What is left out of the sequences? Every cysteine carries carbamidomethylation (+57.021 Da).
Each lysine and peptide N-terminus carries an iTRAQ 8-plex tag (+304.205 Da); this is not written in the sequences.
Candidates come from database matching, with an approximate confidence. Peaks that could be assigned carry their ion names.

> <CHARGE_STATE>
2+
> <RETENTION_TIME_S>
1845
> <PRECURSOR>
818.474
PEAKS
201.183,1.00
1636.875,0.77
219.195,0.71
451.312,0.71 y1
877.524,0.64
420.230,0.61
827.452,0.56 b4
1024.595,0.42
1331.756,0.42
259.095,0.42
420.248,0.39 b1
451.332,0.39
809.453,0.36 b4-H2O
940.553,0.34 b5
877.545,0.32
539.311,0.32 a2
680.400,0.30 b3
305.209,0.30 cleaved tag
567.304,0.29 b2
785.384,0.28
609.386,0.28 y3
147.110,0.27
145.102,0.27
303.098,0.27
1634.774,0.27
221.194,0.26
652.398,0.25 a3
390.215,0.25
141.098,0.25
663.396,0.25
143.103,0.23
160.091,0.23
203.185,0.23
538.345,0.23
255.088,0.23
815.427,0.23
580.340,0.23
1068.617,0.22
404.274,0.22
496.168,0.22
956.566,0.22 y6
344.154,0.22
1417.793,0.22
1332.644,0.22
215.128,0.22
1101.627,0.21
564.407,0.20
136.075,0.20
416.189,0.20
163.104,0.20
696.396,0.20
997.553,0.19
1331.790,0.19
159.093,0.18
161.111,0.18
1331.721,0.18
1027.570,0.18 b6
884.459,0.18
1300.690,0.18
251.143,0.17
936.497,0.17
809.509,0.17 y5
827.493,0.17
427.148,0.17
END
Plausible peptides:
1. DFLFISGTK [0.99]
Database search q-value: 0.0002
Order not fixed by the main ion series: G7-T8

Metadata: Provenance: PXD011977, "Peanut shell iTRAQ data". Taxon: Arachis hypogaea. Recorded for this sample: run type: fraction series; material: shell; extract: high-pH reversed-phase peptide fraction; itraq channels: mixed treatment conditions. enzyme=trypsin. Instrument used: TripleTOF 5600.